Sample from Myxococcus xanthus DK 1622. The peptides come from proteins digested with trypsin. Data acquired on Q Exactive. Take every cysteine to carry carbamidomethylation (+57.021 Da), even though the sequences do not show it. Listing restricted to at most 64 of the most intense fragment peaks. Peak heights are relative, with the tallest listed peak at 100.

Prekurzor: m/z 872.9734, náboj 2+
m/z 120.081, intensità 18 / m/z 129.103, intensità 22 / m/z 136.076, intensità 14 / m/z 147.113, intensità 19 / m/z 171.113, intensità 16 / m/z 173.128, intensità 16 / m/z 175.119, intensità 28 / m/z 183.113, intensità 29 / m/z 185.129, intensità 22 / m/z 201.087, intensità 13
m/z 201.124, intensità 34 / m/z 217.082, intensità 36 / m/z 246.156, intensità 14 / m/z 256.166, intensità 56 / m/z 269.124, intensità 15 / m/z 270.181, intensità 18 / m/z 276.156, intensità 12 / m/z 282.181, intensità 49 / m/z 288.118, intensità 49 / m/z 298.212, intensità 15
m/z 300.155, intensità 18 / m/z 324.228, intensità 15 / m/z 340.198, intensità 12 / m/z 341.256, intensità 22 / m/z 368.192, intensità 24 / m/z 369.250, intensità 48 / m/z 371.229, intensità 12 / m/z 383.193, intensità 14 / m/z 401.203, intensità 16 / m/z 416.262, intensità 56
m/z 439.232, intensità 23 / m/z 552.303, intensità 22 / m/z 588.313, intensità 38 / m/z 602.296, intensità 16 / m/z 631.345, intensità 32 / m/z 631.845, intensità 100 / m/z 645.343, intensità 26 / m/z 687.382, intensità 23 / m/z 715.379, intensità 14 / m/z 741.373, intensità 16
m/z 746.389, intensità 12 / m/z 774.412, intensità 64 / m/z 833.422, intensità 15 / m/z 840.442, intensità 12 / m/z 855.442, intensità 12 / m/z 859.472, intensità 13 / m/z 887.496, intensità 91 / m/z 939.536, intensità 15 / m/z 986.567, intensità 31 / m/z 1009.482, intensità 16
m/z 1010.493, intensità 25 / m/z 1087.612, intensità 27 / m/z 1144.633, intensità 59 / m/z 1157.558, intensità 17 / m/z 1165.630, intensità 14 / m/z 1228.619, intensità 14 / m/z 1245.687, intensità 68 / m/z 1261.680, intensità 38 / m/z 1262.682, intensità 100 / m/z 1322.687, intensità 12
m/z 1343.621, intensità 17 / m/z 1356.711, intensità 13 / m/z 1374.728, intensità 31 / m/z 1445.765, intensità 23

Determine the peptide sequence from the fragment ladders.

Precursor m/z 872.9734 at 2+ works out to 1743.932 Da neutral mass.

y series, reading in from the C-terminus, initial value water plus a proton (19.018):
y1 175.119: +156.101 = R
y2 246.156: +71.037 = A
y4 416.262: +170.106 = possibly A + V, or G + L/I (order not shown)
y6 588.313: +172.051 = possibly D + G (order not shown)
y7 687.382: +99.069 = V
y8 774.412: +87.030 = S
y9 887.496: +113.084 = L/I
y10 986.567: +99.071 = V
y11 1087.612: +101.045 = T
y12 1144.633: +57.021 = G
y13 1245.687: +101.054 = T
y14 1374.728: +129.041 = E
y15 1445.765: +71.037 = A
Step from the final y ion to the whole peptide (MH+): 299.17 = possibly L/I + W (order not shown)

b-ion ladder, read starting at the N-terminus, from a single proton (1.007):
b2 201.124: +200.117 = possibly L/I + S, or T + V (order not shown)
b4 371.229: +170.105 = possibly A + V, or G + L/I (order not shown)

The complement of y 1445.765 lies 99.06 from b 201.124: V

Result: {200.117}VAETGTVLSV{172.051}{170.106}AR, incomplete where a mass is shown. Any L could be I.

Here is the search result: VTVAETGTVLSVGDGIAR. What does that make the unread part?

200.117: VT, 200.116 by calculation
172.051: GD, 172.048 by calculation
170.106: GI, 170.106 by calculation
Whole peptide: calculated 1743.937 Da, measured 1743.932.

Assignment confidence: high
Matched peaks: [(171.11, "internal VA"), (173.13, "a2"), (175.12, "y1"), (183.11, "b2-H2O"), (185.13, "internal IA"), (201.09, "internal AE"), (201.12, "b2"), (246.16, "y2"), (282.18, "b3-H2O"), (288.12, "internal ETG"), (300.16, "internal VAE"), (371.23, "b4"), (401.20, "internal TVAE"), (416.26, "y4"), (588.31, "y6"), (687.38, "y7"), (741.37, "b8-H2O"), (774.41, "y8"), (840.44, "b9-H2O"), (887.50, "y9"), (986.57, "y10"), (1087.61, "y11"), (1144.63, "y12"), (1245.69, "y13"), (1356.71, "y14-H2O"), (1374.73, "y14"), (1445.77, "y15")]